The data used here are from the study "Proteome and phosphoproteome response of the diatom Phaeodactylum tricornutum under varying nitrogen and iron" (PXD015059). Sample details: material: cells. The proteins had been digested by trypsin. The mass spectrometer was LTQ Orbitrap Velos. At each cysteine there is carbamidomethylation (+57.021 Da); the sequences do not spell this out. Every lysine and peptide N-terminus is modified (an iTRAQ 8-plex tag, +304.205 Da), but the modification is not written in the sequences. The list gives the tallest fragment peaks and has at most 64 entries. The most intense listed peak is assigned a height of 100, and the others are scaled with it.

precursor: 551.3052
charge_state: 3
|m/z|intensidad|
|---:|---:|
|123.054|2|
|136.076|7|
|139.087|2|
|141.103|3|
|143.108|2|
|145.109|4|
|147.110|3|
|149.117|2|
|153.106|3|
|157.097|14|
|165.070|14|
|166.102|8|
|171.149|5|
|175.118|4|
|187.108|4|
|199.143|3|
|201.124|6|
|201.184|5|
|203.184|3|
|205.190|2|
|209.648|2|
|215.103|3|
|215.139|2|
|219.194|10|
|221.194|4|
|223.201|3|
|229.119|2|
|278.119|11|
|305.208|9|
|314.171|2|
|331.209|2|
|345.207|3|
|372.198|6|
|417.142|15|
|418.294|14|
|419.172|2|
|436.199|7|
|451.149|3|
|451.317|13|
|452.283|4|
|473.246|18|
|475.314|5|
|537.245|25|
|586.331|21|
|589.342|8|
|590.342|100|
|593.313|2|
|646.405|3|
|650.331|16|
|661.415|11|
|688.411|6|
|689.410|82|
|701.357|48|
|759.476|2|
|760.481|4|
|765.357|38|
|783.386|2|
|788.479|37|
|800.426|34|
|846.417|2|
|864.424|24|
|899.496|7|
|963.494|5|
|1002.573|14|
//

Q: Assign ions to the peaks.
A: 175.118 (y1) | 436.199 (y3) | 537.245 (y4) | 650.331 (y5) | 765.357 (y6) | 864.424 (y7) | 963.494 (y8) | 418.294 (b1) | 475.314 (b2) | 590.342 (b3) | 689.410 (b4) | 788.479 (b5) | 1002.573 (b7) | 372.198 (y3-CH4SO) | 419.172 (y3-NH3) | 586.331 (y5-CH4SO) | 701.357 (y6-CH4SO) | 800.426 (y7-CH4SO) | 846.417 (y7-H2O) | 899.496 (y8-CH4SO) | 473.246 (y8-H2O^2) | 661.415 (a4) | 760.481 (a5) | 171.149 (VV-CO internal) | 187.108 (DV-CO internal) | 199.143 (VV internal) | 201.124 (DI-CO internal) | 215.103 (DV internal) | 215.139 (IT internal) | 229.119 (DI internal) | 314.171 (DVV internal)

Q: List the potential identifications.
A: LGDVVVDITNM[+15.9949]R
Estimated confidence: confident, 99%
Could also be: none in contention

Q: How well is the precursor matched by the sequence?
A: Calculation gives m/z 551.3045, hence an error of +1.2 ppm.

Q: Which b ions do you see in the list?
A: b1, b2, b3, b4, b5 and b7.

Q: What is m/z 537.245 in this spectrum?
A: The ion y4 accounts for m/z 537.245: the last 4 residues (TNMR), charge 1+.